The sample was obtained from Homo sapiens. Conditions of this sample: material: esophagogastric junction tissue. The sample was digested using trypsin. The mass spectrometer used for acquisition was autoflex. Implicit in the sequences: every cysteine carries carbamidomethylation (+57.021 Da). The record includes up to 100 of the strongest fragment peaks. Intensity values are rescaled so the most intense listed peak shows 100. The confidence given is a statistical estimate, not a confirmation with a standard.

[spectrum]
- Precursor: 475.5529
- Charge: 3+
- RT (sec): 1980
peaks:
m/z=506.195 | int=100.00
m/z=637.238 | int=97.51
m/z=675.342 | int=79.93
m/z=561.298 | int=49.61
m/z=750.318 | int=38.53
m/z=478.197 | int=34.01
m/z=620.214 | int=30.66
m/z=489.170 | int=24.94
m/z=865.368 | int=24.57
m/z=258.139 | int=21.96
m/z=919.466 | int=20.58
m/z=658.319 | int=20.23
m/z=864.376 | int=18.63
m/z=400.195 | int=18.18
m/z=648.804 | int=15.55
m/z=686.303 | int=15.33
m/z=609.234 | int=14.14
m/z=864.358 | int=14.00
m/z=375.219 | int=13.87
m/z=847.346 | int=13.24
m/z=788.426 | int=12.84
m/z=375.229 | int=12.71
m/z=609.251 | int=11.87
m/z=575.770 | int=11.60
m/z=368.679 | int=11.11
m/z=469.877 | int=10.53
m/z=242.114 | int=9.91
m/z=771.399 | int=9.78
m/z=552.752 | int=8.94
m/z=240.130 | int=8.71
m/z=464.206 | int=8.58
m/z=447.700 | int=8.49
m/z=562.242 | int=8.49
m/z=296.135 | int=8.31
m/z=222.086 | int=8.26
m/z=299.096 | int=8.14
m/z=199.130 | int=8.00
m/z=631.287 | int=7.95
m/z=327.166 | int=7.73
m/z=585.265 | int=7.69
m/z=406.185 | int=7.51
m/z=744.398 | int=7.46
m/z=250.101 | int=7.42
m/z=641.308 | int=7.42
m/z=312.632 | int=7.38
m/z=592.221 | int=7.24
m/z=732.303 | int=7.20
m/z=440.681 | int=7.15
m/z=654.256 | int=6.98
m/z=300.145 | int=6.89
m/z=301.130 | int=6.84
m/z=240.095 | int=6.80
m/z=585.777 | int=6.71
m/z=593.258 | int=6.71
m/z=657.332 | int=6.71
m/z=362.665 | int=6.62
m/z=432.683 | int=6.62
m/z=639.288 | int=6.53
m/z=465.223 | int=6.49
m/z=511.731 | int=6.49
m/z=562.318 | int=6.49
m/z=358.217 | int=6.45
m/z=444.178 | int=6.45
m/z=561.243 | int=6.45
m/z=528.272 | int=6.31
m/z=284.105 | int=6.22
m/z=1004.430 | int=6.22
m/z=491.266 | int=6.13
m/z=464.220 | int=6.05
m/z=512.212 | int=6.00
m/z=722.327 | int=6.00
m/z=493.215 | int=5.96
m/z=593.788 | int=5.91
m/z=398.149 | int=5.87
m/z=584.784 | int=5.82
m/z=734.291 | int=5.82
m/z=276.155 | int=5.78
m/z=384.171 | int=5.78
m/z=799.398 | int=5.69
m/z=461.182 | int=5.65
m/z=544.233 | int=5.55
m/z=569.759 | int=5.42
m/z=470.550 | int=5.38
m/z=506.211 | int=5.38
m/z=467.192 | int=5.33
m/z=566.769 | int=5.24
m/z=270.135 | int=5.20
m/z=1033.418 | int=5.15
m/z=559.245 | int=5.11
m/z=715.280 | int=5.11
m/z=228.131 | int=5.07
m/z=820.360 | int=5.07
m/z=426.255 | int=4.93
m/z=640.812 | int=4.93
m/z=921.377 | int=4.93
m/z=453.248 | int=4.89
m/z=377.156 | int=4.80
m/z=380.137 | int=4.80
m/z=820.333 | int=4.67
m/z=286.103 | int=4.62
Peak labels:
222.086 → b2-H2O
228.131 → internal IN
240.095 → b2
258.139 → y2-H2O
276.155 → y2
301.130 → internal NW
375.219 → y3
380.137 → internal EHM-H2O
398.149 → internal EHM
400.195 → internal NWV
432.683 → b7 2+
469.877 → prec-NH3 3+
489.170 → b4-NH3
506.195 → b4
561.298 → y4
584.784 → y9-NH3 2+
620.214 → b5-NH3
637.238 → b5
648.804 → y10-NH3 2+
657.332 → y5-H2O
658.319 → y5-NH3
675.342 → y5
722.327 → a6
732.303 → b6-H2O
750.318 → b6
771.399 → y6-NH3
788.426 → y6
847.346 → b7-NH3
864.376 → b7
919.466 → y7
1033.418 → b8-NH3
Likeliest peptide: [Glu->pyro-Glu]-EQEHMINWVEK
P(correct): 0.70
Neutral mass: 1423.637 Da